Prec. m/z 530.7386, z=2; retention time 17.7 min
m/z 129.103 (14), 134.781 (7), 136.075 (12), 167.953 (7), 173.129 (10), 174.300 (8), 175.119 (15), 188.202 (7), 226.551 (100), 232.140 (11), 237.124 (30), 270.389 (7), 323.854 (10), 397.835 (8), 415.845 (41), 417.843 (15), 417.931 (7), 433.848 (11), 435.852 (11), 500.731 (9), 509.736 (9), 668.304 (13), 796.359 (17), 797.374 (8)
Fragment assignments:
immonium Y: 136.08
y1: 175.12
y2: 232.14
a2: 237.12
y6: 668.30
y7: 796.36
Candidate: TYQYSADGR, probability 0.99
Modifications: none
Elemental formula: C45H65N13O17
Error: +0.5 ppm
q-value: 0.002
Neutral mass: 1059.463 Da
Order not shown by the fragments: T1-Y2, Y4-D7

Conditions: The sample material stems from Fomitopsis pinicola. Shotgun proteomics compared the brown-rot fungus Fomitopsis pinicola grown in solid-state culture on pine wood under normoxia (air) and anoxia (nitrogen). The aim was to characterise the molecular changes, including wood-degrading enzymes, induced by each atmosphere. For digestion, trypsin was used. The measurements were made on Orbitrap Exploris 480.